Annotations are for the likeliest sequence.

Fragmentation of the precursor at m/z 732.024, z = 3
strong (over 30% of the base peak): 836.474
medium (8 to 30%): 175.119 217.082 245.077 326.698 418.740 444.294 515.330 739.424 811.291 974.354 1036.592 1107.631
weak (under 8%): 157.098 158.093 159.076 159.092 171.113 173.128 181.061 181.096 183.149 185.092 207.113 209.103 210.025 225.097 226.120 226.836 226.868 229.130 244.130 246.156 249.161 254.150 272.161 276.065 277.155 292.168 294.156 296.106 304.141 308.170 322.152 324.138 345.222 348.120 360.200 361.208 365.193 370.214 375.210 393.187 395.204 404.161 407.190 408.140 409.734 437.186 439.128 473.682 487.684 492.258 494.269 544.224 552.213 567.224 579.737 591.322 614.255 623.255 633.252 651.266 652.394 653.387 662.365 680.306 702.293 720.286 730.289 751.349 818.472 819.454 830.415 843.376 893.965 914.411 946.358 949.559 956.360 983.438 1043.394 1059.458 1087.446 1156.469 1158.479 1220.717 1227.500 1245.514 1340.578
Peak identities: 157.098 is int(PS-CO) | 158.093 is y1-NH3 | 159.076 is int(AS) | 171.113 is int(AV) | 175.119 is y1 | 185.092 is int(PS) | 209.103 is int(HA) | 217.082 is a2 | 225.097 is int(SH) | 229.130 is y2-NH3 | 244.130 is int(KD) | 245.077 is b2 | 246.156 is y2 | 249.161 is int(YL-CO) | 254.150 is int(LAS-H2O) | 272.161 is int(LAS) | 276.065 is int(DC[+57.0215]) | 277.155 is int(YL) | 292.168 is int(YK) | 304.141 is int(PSH-H2O) | 308.170 is int(HAV) | 322.152 is int(PSH) | 326.698 is y6 2+ | 345.222 is y3 | 361.208 is y7-H2O 2+ | 370.214 is y7 2+ | 393.187 is int(PSHA) | 395.204 is int(SHAV) | 404.161 is int(KDC[+57.0215]) | 407.190 is int(YKD) | 408.140 is b3 | 409.734 is y8-H2O 2+ | 418.740 is y8 2+ | 437.186 is int(C[+57.0215]YL) | 439.128 is int(DC[+57.0215]Y) | 444.294 is y4 | 487.684 is b7 2+ | 492.258 is int(PSHAV) | 515.330 is y5 | 544.224 is b8 2+ | 552.213 is int(DC[+57.0215]YL) | 567.224 is int(YKDC[+57.0215]) | 579.737 is b9 2+ | 591.322 is int(PSHAVV) | 614.255 is b10-H2O 2+ | 623.255 is b10 2+ | 633.252 is b5-H2O | 651.266 is b5 | 652.394 is y6 | 739.424 is y7 | 811.291 is b6 | 818.472 is y8-H2O | 819.454 is y8-NH3 | 836.474 is y8 | 893.965 is y16 2+ | 946.358 is a7 | 949.559 is y9 | 956.360 is b7-H2O | 974.354 is b7 | 1036.592 is y10 | 1087.446 is b8 | 1107.631 is y11 | 1158.479 is b9 | 1220.717 is y12 | 1227.500 is b10-H2O | 1245.514 is b10 | 1340.578 is b11-H2O
Proposed peptides:
  DEYKDC[+57.0215]YLASIPSHAVVAR | very high
PTMs: carbamidomethylation on C6
Elemental formula: C96H148N26O31S
Calculated mass: 2193.0525 Da
Matched intensity: 87%
Precursor neutral mass: 2193.050 Da
Peptide ends: one end was not made by the enzyme
Residues whose order the peaks leave open: D1-E2, K4-D5

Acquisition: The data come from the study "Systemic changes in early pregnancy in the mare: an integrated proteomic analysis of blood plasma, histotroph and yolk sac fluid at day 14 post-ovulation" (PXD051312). Organism of origin: Equus caballus. Plasma lysed in Na2CO3 with inhibitors, sonicated, urea/thiourea denatured, reduced (DTT), alkylated (iodoacetamide), Lys-C/trypsin digested, lipids precipitated with formic acid, desalted; processed in batches of 12; LC-MS/MS on Orbitrap (Exactive Plus / Exploris 480). Recorded for this sample: health: non-pregnant; time: day 14 post-ovulation. Digest: trypsin. Ions fragmented via HCD.